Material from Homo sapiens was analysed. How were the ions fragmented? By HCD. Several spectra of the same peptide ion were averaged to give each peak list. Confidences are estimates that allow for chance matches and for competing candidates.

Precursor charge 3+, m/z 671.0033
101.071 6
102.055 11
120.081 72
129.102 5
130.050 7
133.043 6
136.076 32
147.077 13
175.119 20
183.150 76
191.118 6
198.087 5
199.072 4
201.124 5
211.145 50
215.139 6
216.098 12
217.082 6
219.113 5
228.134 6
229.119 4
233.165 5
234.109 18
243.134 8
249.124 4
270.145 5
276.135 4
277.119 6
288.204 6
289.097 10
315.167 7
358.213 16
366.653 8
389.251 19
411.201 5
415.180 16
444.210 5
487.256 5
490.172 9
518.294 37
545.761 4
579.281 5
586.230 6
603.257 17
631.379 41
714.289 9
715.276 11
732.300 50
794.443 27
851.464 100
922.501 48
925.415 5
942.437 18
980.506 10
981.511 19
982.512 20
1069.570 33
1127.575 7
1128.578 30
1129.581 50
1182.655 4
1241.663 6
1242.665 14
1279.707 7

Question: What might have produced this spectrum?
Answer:
  C[+57.0215]QSNLEPLFAGYIETLR [99%]

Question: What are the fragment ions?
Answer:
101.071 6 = imm. Q
102.055 11 = imm. E
120.081 72 = imm. F
129.102 5 = none
130.050 7 = none
133.043 6 = a1
136.076 32 = imm. Y
147.077 13 = none
175.119 20 = y1
183.150 76 = internal PL-CO
191.118 6 = internal FA-CO
198.087 5 = internal QS-H2O
199.072 4 = none
201.124 5 = none
211.145 50 = internal PL
215.139 6 = internal TL
216.098 12 = internal QS
217.082 6 = none
219.113 5 = internal FA
228.134 6 = internal NL
229.119 4 = none
233.165 5 = none
234.109 18 = none
243.134 8 = internal LE
249.124 4 = none
270.145 5 = none
276.135 4 = internal FAG
277.119 6 = none
288.204 6 = y2
289.097 10 = b2
315.167 7 = internal SNL
358.213 16 = internal PLF
366.653 8 = none
389.251 19 = y3
411.201 5 = none
415.180 16 = none
444.210 5 = internal SNLE
487.256 5 = internal EPLF
490.172 9 = b4
518.294 37 = y4
545.761 4 = none
579.281 5 = none
586.230 6 = b5-NH3
603.257 17 = b5
631.379 41 = y5
714.289 9 = b6-H2O
715.276 11 = b6-NH3
732.300 50 = b6
794.443 27 = y6
851.464 100 = y7
922.501 48 = y8
925.415 5 = b8-NH3
942.437 18 = b8
980.506 10 = none
981.511 19 = none
982.512 20 = none
1069.570 33 = y9
1127.575 7 = none
1128.578 30 = none
1129.581 50 = none
1182.655 4 = y10
1241.663 6 = none
1242.665 14 = none
1279.707 7 = y11

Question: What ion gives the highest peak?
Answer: m/z 851.464 corresponds to y7, i.e. the last 7 residues (GYIETLR), charge 1+.

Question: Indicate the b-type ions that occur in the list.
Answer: b2, b4, b5, b6 and b8.

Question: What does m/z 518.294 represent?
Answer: At m/z 518.294: y4, corresponding to the last 4 residues (ETLR), charge 1+.